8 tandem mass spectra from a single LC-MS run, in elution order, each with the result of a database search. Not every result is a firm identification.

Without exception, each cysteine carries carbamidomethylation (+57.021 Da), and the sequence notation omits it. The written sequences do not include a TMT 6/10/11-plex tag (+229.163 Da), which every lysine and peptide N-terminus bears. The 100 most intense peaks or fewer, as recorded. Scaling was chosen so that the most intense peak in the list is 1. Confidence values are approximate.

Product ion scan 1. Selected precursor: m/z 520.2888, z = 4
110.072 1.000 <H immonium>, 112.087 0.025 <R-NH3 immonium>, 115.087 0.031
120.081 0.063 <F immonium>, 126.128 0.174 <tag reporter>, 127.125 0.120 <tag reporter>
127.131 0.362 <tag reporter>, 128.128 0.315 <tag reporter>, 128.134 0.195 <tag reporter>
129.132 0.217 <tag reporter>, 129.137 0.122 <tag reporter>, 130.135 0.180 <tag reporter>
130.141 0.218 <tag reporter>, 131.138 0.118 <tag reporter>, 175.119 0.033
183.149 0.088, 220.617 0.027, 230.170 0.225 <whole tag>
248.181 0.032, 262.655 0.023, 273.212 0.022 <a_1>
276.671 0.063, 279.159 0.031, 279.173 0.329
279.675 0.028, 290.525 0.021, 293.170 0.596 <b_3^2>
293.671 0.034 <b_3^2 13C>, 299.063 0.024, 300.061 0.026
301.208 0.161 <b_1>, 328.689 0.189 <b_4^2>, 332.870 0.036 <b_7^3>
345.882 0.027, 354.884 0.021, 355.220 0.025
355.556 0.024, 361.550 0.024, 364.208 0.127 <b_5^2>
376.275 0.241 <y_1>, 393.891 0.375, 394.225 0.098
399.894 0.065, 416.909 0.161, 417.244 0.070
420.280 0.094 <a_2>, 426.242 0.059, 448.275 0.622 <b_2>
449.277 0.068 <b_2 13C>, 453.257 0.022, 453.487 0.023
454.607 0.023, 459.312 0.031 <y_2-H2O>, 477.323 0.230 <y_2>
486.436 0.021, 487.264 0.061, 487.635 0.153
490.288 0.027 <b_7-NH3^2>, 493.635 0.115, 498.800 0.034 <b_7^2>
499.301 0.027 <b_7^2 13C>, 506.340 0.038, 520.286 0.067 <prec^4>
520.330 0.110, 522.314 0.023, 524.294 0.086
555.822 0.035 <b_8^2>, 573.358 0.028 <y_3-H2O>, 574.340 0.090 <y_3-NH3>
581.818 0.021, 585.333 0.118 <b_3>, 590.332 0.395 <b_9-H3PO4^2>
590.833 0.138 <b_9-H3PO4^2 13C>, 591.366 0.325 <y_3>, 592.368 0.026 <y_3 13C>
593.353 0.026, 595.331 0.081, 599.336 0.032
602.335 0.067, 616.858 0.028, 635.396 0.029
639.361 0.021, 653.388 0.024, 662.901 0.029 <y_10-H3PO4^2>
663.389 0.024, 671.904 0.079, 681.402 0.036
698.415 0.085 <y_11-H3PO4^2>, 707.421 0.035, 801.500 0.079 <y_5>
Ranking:
#1 AFHAALRNS(+79.97)PINTK, 99%
Backbone bonds with an ion: 11 of 13
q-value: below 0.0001
Taxon: Mus musculus
Order not fixed by the main ion series: L6-R7, P10-I11

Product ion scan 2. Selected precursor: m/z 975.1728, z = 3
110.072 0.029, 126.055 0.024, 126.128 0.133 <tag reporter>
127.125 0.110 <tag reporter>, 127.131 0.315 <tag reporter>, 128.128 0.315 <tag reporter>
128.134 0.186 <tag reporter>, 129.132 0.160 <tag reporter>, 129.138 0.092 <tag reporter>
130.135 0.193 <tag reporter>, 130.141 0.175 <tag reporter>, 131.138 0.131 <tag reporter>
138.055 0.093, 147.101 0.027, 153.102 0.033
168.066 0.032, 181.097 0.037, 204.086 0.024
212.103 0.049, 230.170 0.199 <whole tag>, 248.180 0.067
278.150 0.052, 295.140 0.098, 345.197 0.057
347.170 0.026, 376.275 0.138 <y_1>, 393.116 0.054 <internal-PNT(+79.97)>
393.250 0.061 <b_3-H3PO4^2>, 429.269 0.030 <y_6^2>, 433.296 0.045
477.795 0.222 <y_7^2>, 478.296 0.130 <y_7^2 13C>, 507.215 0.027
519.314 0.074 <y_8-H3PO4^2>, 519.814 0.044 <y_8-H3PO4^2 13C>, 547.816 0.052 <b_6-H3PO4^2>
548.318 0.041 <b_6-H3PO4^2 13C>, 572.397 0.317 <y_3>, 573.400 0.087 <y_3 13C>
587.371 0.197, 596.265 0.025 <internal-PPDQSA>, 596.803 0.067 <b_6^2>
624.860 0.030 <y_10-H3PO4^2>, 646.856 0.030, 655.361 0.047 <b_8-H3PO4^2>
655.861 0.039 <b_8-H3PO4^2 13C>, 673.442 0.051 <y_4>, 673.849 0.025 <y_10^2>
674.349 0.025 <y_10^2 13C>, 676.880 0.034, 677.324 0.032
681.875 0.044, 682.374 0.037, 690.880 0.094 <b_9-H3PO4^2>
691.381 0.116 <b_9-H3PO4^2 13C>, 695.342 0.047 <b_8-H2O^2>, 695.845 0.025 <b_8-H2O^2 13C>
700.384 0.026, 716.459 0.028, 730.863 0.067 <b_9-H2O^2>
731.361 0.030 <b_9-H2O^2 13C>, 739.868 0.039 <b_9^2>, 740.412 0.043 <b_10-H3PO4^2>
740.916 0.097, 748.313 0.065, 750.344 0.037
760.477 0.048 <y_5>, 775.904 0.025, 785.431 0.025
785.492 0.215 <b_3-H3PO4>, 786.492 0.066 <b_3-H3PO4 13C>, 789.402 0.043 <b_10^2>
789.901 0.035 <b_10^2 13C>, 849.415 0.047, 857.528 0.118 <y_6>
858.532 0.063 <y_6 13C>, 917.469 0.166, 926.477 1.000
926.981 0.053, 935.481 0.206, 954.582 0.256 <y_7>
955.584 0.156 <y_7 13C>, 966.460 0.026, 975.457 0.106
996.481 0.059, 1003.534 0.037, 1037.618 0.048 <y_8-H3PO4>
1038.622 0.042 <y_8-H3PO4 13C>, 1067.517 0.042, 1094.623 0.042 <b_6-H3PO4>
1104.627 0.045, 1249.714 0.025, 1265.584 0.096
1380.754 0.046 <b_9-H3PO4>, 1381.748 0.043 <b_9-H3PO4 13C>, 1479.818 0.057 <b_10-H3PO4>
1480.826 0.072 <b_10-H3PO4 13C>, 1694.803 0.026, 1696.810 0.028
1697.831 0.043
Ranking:
#1 EKS(+79.97)PPDQSAVPNT(+79.97)PPSTPVK, 99%
Backbone bonds with an ion: 9 of 19
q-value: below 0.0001
Taxon: Mus musculus
Order not fixed by the main ion series: E1-D6, Q7-A9, P11-T13, P18-V19

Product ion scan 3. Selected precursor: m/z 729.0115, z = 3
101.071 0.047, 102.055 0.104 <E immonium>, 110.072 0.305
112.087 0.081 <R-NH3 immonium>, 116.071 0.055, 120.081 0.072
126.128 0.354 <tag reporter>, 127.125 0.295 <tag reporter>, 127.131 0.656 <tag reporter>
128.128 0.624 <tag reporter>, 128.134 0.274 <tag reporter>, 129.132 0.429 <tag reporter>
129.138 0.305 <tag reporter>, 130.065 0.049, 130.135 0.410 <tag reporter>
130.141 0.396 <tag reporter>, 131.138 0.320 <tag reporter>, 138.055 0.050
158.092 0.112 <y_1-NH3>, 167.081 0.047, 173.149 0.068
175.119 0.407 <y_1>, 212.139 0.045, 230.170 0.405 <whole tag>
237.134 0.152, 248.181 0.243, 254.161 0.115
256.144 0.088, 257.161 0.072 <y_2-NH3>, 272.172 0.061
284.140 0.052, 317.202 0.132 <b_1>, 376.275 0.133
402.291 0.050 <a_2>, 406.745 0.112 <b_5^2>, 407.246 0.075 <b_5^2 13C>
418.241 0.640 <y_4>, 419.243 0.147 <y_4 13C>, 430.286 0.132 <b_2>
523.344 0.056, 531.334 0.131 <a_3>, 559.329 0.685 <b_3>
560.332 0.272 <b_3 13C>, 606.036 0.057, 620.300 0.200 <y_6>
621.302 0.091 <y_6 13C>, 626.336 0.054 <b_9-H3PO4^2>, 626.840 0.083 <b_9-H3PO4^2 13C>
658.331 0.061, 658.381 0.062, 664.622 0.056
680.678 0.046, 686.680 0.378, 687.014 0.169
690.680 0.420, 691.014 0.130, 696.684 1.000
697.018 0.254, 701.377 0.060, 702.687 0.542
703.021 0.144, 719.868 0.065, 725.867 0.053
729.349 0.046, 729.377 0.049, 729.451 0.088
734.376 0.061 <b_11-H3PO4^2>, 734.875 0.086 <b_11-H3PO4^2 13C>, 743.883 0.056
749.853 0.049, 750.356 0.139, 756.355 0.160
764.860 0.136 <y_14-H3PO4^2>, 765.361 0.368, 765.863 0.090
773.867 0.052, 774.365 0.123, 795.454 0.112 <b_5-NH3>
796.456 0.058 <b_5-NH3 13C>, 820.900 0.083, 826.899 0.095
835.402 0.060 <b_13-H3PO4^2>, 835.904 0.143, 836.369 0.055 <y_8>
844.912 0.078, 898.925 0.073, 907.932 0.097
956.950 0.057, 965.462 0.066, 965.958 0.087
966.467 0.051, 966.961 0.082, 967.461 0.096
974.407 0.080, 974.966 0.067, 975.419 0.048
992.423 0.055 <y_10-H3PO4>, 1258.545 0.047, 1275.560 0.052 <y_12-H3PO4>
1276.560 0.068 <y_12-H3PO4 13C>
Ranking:
#1 SLEPRPWSS(+79.97)TDSDGSVR, 60%
#2 SLEPRPWS(+79.97)STDSDGSVR, 35%
Taxon: Mus musculus

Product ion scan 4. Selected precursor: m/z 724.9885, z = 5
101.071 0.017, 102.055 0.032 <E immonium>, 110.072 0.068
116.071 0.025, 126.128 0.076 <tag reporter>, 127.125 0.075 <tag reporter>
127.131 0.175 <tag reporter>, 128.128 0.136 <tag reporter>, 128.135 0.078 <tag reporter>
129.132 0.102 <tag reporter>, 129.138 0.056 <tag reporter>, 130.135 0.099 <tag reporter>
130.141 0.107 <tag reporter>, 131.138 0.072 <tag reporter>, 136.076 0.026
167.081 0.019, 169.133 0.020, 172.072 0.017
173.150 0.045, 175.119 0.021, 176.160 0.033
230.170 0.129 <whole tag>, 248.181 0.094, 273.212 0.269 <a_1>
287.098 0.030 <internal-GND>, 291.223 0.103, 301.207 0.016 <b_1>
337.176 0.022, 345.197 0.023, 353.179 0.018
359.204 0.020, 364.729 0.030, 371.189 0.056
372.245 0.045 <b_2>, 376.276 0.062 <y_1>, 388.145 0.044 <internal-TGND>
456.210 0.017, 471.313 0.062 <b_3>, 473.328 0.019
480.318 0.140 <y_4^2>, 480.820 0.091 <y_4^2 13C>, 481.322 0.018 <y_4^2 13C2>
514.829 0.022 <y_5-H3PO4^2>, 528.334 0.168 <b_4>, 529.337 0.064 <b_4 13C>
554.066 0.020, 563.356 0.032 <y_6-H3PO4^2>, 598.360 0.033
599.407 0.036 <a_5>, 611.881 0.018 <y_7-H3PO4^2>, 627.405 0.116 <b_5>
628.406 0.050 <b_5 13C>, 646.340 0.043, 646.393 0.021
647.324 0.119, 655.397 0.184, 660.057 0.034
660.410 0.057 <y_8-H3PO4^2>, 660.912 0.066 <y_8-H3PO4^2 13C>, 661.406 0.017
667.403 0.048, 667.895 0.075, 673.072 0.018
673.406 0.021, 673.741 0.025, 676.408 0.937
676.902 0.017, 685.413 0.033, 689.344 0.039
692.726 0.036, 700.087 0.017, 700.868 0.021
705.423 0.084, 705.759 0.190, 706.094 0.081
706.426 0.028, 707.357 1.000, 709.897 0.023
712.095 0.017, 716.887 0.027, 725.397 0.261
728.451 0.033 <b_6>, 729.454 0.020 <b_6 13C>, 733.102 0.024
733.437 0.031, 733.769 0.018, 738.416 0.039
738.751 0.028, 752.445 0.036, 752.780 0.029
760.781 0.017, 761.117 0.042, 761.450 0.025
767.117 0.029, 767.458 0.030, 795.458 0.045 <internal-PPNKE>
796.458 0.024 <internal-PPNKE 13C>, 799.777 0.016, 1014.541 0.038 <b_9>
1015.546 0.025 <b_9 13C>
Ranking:
#1 AAVGVTGNDITT(+79.97)PPNKEPPPS(+79.97)PEKK, 75%
#2 AAVGVTGNDIT(+79.97)TPPNKEPPPS(+79.97)PEKK, 20%
Taxon: Mus musculus

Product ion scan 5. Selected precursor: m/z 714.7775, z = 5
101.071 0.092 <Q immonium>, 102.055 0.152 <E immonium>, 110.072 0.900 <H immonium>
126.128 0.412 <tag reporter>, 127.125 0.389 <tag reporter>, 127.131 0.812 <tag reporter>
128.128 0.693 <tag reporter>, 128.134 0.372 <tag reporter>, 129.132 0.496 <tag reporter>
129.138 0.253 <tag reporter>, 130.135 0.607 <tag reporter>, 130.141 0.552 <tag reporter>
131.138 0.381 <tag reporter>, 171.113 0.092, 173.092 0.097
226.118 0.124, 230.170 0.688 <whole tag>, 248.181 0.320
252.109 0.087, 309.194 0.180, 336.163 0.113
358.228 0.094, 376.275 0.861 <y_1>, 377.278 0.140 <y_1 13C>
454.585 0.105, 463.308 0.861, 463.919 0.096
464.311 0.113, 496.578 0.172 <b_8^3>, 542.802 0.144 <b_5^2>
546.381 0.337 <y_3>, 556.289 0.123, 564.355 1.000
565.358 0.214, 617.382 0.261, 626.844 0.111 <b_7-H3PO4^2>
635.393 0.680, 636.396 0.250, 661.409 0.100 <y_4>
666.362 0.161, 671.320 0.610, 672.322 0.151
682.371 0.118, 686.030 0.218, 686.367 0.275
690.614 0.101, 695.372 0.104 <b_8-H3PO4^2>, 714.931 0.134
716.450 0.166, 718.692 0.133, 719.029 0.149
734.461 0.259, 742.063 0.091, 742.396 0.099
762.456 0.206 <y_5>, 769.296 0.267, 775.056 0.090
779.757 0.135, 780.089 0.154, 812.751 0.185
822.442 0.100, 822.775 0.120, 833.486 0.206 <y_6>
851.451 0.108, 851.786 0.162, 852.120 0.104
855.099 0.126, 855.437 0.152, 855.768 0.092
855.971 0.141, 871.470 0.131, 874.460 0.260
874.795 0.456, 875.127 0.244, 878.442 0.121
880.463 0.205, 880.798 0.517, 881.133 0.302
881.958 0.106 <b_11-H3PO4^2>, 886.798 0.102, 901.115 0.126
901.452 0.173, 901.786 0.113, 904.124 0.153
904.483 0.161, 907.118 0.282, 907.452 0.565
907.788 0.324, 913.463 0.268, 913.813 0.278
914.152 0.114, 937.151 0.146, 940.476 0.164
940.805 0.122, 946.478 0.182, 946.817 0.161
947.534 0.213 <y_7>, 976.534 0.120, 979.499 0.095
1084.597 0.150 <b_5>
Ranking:
#1 RKSSS(+79.97)S(+79.97)VHLMEPQTTVVHNATDGIK, 25%
#2 RKSS(+79.97)SS(+79.97)VHLMEPQTTVVHNATDGIK, 15%
#3 RKSS(+79.97)S(+79.97)SVHLMEPQTTVVHNATDGIK, 15%
#4 RKS(+79.97)SSS(+79.97)VHLMEPQTTVVHNATDGIK, 15%
Looks chimeric with: QES(+79.97)DPEDDDVKKPALQSSVVATSK (5+), giving 463.31: y_2; 564.36: y_3; 635.39: y_4; 734.46: y_5; 769.30: b_4

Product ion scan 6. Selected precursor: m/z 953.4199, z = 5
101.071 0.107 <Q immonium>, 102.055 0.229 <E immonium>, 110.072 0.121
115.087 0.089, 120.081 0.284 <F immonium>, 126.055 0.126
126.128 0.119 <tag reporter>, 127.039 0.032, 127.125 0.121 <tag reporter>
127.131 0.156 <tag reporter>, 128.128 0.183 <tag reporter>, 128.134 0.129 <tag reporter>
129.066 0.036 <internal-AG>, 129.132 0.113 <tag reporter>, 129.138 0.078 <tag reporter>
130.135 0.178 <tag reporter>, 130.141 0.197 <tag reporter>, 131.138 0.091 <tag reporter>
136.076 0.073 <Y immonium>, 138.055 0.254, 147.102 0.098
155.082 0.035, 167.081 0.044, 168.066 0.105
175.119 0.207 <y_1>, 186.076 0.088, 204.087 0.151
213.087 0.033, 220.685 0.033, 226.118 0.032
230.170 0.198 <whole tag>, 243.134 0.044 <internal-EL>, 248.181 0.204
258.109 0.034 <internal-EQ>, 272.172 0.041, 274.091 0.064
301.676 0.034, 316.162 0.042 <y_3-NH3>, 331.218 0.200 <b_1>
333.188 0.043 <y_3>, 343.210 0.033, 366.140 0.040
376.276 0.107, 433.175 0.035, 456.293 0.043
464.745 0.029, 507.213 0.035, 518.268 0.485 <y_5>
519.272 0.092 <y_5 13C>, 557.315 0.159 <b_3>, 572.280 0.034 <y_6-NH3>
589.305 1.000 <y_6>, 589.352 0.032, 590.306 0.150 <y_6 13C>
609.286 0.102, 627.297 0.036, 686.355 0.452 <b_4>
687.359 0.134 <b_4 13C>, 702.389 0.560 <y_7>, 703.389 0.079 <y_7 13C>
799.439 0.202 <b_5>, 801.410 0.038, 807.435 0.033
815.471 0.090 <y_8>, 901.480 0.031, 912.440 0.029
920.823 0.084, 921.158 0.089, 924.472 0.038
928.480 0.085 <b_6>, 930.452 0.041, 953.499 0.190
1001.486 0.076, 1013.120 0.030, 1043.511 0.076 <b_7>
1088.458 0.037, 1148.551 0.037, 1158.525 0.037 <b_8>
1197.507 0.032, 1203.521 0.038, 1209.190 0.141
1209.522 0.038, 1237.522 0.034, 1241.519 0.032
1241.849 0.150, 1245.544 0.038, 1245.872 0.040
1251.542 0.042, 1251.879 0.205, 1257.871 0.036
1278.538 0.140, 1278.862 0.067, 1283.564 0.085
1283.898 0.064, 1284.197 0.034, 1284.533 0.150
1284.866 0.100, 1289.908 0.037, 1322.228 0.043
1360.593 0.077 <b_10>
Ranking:
#1 TPEELEDDSDFEQEDYDVRS(+79.97)RTS(+79.97)VQTEDDQLIAGQSAR, 15%
#2 TPEELEDDSDFEQEDYDVRSRTS(+79.97)VQT(+79.97)EDDQLIAGQSAR, 10%
#3 TPEELEDDSDFEQEDYDVRS(+79.97)RTSVQT(+79.97)EDDQLIAGQSAR, 10%
#4 TPEELEDDSDFEQEDYDVRSRT(+79.97)S(+79.97)VQTEDDQLIAGQSAR, 10%

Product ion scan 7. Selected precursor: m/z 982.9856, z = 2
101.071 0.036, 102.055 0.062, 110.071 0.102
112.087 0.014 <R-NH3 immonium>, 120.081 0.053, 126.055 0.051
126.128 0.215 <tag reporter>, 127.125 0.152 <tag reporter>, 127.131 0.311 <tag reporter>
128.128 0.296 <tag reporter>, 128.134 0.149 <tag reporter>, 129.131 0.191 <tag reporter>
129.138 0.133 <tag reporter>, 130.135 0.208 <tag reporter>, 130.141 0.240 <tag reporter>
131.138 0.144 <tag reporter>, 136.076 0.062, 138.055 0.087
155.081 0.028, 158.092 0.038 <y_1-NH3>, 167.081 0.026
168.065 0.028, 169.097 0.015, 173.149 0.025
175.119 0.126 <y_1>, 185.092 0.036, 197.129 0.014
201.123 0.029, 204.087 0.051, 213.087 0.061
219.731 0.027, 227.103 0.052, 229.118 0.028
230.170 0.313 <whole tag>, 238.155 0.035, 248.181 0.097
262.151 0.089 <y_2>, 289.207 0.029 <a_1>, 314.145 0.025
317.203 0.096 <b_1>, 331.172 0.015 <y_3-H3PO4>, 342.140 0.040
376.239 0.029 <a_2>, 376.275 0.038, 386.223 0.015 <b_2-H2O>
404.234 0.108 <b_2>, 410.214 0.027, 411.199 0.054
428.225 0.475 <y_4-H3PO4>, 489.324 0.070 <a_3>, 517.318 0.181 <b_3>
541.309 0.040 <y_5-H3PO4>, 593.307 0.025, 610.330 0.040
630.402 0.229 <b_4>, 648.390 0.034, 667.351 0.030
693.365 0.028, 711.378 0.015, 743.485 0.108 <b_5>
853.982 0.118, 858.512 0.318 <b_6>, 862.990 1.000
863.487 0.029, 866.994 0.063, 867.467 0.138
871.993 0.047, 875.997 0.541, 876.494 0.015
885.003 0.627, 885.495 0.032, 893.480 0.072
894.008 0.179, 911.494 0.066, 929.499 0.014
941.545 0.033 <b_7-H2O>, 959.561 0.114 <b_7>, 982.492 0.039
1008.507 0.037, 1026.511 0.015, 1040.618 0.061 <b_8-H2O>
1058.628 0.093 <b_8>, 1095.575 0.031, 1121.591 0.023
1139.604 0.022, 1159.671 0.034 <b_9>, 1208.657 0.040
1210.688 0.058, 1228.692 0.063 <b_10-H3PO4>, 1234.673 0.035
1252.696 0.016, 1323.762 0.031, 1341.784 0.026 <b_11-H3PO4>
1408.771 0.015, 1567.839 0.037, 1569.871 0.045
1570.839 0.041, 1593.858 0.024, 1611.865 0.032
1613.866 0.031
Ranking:
#1 SSLLLDTVTS(+79.97)IPS(+79.97)SR, 90%
Backbone bonds with an ion: 11 of 14
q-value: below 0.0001
Taxon: Mus musculus
Order not fixed by the main ion series: S10-S13

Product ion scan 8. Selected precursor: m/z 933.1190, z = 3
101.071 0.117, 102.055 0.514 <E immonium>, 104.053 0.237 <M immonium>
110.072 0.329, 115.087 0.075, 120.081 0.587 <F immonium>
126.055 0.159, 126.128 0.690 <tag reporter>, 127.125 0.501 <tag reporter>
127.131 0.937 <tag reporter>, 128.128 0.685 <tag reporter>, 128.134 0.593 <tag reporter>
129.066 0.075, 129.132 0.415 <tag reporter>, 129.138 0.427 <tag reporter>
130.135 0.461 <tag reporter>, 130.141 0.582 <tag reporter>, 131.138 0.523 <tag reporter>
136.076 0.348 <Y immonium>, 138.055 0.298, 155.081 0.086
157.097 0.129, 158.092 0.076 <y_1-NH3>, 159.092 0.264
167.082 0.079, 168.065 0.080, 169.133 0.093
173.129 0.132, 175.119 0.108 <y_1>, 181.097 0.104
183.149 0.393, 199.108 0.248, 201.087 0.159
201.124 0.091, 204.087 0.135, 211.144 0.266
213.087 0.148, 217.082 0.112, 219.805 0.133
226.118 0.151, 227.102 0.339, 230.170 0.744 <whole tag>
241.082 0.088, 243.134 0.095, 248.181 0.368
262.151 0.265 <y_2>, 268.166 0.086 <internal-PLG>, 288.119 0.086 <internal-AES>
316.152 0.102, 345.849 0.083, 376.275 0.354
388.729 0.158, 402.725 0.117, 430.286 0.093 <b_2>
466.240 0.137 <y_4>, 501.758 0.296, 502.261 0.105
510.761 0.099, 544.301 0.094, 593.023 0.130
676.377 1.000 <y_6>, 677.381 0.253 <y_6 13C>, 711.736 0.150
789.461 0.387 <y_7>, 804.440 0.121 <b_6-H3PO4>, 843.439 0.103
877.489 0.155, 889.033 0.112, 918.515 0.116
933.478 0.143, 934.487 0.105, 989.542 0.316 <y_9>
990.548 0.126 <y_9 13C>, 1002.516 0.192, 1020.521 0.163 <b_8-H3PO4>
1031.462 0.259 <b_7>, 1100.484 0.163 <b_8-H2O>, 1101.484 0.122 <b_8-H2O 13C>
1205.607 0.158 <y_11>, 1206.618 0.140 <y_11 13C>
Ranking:
#1 LSYAS(+79.97)AESLETMSEAELPLGFSR, 98%
Backbone bonds with an ion: 9 of 22
Taxon: Mus musculus
Order not fixed by the main ion series: L1-S2, Y3-E7, S8-M12, S13-E14, A15-E16, P18-L19, G20-F21

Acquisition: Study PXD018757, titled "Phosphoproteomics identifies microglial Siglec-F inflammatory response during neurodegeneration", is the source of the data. Sample from Mus musculus. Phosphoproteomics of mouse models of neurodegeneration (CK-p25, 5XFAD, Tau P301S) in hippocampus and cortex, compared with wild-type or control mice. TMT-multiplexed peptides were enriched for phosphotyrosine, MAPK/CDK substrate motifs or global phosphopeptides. Experimental condition: method: TMT labelled, phosphopeptide enrichment, LC-MS/MS. The proteins underwent trypsin digestion. Frag. method: HCD.